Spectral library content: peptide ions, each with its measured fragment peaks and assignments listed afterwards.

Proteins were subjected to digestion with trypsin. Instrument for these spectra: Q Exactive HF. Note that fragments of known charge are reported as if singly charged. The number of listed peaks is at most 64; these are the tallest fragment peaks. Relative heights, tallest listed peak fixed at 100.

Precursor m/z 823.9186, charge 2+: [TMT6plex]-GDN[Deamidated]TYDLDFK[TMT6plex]
<pre>
(120.080 6) [imm F]
(136.075 3) [imm Y]
(142.153 2)
(143.851 1)
(144.479 2)
(150.580 1)
(155.126 2)
(164.245 1)
(173.149 4)
(176.159 3)
(186.152 8)
(188.159 4)
(204.656 1)
(213.041 41)
(229.166 2)
(230.169 100) [tag ion]
(237.122 2)
(248.180 11)
(259.196 4) [a1]
(287.191 7) [b1]
(293.142 2)
(293.183 2)
(301.206 3)
(301.242 3)
(313.242 2)
(315.257 3)
(329.237 3)
(330.232 7)
(343.253 3)
(375.270 3)
(376.274 27) [y1]
(377.237 3)
(402.217 38) [b2]
(419.243 3)
(420.227 25)
(430.194 4)
(445.258 12)
(476.303 2)
(500.443 2)
(505.296 2)
(517.243 86) [b3]
(523.342 54) [y2]
(563.595 2)
(594.363 2)
(638.368 9) [y3]
(728.413 2)
(743.362 2)
(751.451 14) [y4]
(866.476 2) [y5]
(896.378 12) [b6]
(1029.543 2) [y6]
(1124.488 8) [b8]
(1130.588 18) [y7]
(1245.612 3) [y8]
(1291.486 3)
(1489.712 3)
(1492.705 5)
(1689.842 3)
</pre>
Confidence: near certain